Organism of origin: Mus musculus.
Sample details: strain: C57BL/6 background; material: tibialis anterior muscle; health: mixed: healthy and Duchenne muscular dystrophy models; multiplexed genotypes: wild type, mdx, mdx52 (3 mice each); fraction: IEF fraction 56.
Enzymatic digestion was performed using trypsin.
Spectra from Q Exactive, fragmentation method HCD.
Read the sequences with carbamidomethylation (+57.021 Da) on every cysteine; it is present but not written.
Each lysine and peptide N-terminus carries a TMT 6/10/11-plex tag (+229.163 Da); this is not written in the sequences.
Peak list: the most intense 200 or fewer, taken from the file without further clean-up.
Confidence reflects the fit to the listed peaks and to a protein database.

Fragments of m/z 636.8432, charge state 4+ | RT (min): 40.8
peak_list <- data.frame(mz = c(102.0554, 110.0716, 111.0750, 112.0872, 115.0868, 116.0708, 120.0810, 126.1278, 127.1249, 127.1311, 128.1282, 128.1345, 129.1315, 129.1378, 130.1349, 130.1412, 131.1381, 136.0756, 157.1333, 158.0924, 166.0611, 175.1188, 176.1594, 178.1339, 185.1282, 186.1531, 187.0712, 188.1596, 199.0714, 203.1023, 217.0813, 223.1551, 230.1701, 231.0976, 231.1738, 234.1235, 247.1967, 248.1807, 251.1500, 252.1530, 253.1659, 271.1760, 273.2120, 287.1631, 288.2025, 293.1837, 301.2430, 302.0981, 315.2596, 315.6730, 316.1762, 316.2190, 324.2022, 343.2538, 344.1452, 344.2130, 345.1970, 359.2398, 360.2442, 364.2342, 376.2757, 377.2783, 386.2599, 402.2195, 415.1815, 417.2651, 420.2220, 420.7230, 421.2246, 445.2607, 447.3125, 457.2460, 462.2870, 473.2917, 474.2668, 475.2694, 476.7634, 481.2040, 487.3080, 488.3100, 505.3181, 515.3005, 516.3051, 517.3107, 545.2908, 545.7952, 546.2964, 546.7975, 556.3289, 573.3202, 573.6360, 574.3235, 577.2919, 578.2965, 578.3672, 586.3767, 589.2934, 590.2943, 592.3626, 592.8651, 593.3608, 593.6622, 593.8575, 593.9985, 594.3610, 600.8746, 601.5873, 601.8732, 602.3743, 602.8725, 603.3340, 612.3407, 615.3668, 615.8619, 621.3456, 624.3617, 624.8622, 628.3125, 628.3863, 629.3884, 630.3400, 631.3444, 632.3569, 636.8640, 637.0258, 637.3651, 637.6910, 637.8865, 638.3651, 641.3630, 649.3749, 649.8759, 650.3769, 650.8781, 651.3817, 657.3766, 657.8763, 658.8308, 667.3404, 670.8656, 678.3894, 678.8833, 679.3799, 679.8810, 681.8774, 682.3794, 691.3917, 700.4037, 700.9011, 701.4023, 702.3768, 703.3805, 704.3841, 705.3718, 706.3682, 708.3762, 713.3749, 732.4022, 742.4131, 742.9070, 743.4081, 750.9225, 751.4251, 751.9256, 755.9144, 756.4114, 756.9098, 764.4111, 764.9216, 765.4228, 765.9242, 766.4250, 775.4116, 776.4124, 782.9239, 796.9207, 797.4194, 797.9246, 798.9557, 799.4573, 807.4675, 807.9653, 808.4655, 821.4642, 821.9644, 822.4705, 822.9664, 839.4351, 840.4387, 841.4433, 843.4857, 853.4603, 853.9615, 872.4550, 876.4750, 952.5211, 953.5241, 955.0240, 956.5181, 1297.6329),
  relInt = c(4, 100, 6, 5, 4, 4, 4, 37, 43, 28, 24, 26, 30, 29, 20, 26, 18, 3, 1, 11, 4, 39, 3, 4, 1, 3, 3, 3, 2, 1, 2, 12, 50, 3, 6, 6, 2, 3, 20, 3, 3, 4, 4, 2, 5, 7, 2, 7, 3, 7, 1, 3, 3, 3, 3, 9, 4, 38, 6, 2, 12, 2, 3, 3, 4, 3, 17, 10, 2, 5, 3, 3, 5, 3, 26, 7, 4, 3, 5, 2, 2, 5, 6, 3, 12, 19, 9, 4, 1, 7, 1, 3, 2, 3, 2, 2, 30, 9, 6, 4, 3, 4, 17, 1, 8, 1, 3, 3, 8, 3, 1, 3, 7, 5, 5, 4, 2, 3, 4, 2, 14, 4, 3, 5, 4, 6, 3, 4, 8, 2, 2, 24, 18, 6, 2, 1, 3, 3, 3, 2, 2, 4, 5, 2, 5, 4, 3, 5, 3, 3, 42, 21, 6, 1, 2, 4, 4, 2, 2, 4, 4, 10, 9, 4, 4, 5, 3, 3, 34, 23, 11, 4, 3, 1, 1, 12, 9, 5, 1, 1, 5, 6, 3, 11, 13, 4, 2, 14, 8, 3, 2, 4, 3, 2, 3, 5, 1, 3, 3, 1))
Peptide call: NTQGM[Oxidation]LKDTQ[Deamidated]LHLDDALR
Probability: 95%
Elemental formula: C102[13C]8H184N28[15N]2O36S | Monoisotopic mass: 2543.3419 Da | Mass error: +0.7 ppm | Bond coverage: 15 of 17 | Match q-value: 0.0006 | Neutral mass: 2543.344 Da
Labelled peaks: 110.0716 (immonium H) | 111.0750 (immonium H 13C) | 112.0872 (immonium R-NH3) | 126.1278 (reporter) | 127.1249 (reporter) | 127.1311 (reporter) | 128.1282 (reporter) | 128.1345 (reporter) | 129.1315 (reporter) | 129.1378 (reporter) | 130.1349 (reporter) | 130.1412 (reporter) | 131.1381 (reporter) | 157.1333 (internal AL-CO) | 158.0924 (y1-NH3) | 175.1188 (y1) | 185.1282 (internal AL) | 187.0712 (internal DA) | 199.0714 (internal DT-H2O) | 203.1023 (internal TQ[Deamidated]-CO) | 217.0813 (internal DT) | 223.1551 (internal LH-CO) | 230.1701 (cleaved tag) | 231.0976 (internal TQ[Deamidated]) | 231.1738 (cleaved tag 13C) | 251.1500 (internal LH) | 252.1530 (internal LH 13C) | 271.1760 (y2-NH3) | 288.2025 (y2) | 302.0981 (internal DDA) | 316.2190 (a1) | 344.1452 (internal LDD) | 344.2130 (b1) | 359.2398 (y3) | 360.2442 (y3 13C) | 364.2342 (internal LHL) | 415.1815 (internal LDDA) | 417.2651 (a2) | 420.2220 (y7^2+) | 420.7230 (y7^2+ 13C) | 421.2246 (y7^2+ 13C2) | 445.2607 (b2) | 473.2917 (internal KD) | 474.2668 (y4) | 475.2694 (y4 13C) | 476.7634 (y8^2+) | 481.2040 (internal HLDD) | 573.3202 (b3) | 574.3235 (b3 13C) | 586.3767 (internal LKD) | 589.2934 (y5) | 590.2943 (y5 13C) | 624.3617 (b7^2+) | 624.8622 (b7^2+ 13C) | 630.3400 (b4) | 631.3444 (b4 13C) | 681.8774 (b8^2+) | 682.3794 (b8^2+ 13C) | 702.3768 (y6) | 703.3805 (internal KDTQ[Deamidated]) | 704.3841 (internal KDTQ[Deamidated] 13C) | 713.3749 (b5-CH4SO) | 732.4022 (b9^2+) | 796.9207 (b10^2+) | 797.4194 (b10^2+ 13C) | 797.9246 (b10^2+ 13C2) | 839.4351 (y7) | 840.4387 (y7 13C) | 841.4433 (y7 13C2) | 853.4603 (b11^2+) | 853.9615 (b11^2+ 13C) | 872.4550 (b6-H2O) | 952.5211 (y8) | 953.5241 (y8 13C) | 1297.6329 (y11)